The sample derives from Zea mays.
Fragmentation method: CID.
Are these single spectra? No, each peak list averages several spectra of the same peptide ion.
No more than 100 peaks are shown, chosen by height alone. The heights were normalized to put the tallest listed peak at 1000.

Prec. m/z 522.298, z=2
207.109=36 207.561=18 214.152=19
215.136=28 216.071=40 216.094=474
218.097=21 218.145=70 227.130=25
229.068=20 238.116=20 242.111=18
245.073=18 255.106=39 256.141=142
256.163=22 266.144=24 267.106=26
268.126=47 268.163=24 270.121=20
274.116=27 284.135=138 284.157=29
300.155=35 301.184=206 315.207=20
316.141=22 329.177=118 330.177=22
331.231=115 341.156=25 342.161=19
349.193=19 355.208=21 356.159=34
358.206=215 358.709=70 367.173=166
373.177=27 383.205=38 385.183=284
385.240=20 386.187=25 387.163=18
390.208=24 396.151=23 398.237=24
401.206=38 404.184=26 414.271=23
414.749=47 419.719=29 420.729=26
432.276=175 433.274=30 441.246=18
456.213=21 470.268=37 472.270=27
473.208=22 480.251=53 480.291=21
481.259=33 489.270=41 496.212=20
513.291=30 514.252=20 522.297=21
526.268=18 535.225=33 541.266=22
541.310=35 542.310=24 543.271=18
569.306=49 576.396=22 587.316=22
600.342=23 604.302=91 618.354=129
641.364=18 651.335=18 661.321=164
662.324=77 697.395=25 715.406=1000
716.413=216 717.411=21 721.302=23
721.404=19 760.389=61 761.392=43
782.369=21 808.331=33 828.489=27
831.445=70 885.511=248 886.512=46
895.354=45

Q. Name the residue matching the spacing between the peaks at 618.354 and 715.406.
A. Taking the difference yields 97.052, in agreement with proline (P), residue mass 97.053.

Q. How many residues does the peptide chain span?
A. Peptide length = 10 residues.

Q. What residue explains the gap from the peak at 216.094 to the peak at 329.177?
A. A residue mass of 113.084, that of leucine or isoleucine (L/I), matches the observed gap of 113.083.

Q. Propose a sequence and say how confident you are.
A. SAGLPWTLAK
Assignment confidence: 99%
Next best: n/a

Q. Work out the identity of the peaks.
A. 215.136 (int TL), 216.094 (b3+), 218.145 (y2+), 256.141 (int PW-CO), 268.163 (int GLP), 284.135 (int PW), 301.184 (a4+), 329.177 (b4+), 330.177 (b4+ isotope), 331.231 (y3+), 358.206 (y6++), 358.709 (y6++ isotope), 367.173 (int PWT-H2O), 385.183 (int PWT), 386.187 (int PWT isotope), 414.271 (y4-H2O+), 414.749 (y7++), 432.276 (y4+), 433.274 (y4+ isotope), 470.268 (y9-NH3++), 513.291 (p-H2O++), 522.297 (p++), 569.306 (int PWTLA), 600.342 (y5-H2O+), 618.354 (y5+), 697.395 (y6-H2O+), 715.406 (y6+), 716.413 (y6+ isotope), 717.411 (y6+ 2nd isotope), 828.489 (y7+), 885.511 (y8+), 886.512 (y8+ isotope)

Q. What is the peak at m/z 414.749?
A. At m/z 414.749 the ion is y7++, which denotes the last 7 residues (LPWTLAK), charge 2+.

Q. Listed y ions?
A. y2, y3, y4, y5, y6, y7 and y8.

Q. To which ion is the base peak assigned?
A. m/z 715.406 is due to y6+, that is, the last 6 residues (PWTLAK), charge 1+.